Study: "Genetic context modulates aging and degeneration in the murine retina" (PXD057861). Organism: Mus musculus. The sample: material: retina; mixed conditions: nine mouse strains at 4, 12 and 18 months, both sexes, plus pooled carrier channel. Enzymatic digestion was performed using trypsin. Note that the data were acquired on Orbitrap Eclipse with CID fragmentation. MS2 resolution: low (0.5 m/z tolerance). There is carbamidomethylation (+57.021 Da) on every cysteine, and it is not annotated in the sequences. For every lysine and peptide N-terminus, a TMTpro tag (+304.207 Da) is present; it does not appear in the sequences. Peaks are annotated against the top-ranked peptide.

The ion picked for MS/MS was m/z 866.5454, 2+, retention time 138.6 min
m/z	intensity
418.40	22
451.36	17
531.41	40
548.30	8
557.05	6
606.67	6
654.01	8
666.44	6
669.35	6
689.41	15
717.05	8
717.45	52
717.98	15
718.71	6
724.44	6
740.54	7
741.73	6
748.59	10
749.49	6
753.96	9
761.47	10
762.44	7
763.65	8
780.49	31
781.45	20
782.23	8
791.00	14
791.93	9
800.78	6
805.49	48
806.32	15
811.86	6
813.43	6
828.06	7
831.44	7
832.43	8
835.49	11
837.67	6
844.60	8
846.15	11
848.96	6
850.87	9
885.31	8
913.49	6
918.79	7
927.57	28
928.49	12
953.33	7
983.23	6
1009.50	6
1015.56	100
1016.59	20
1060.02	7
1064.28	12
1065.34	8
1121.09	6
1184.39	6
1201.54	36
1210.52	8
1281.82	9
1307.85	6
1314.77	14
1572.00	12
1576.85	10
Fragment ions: 451.36 y1 +K, 805.49 y4 +PWA, 1015.56 y6 +PL, 1201.54 y7 +W, 1314.77 y8 +L, 418.40 b1 +L, 531.41 b2 +L, 717.45 b3 +W, 927.57 b5 +PL, 1281.82 b8 +PWA, 689.41 a3, 806.32 y4 M+1, 928.49 b5 M+1, 1016.59 y6 M+1
Match: LLWPLPWAK
How sure: 99%
Alternatives: none in contention
PTMs: only the fixed ones
Precursor mass error: +1.7 ppm
Bonds covered: 5 of 8
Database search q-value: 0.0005
Measured neutral mass: 1731.076 Da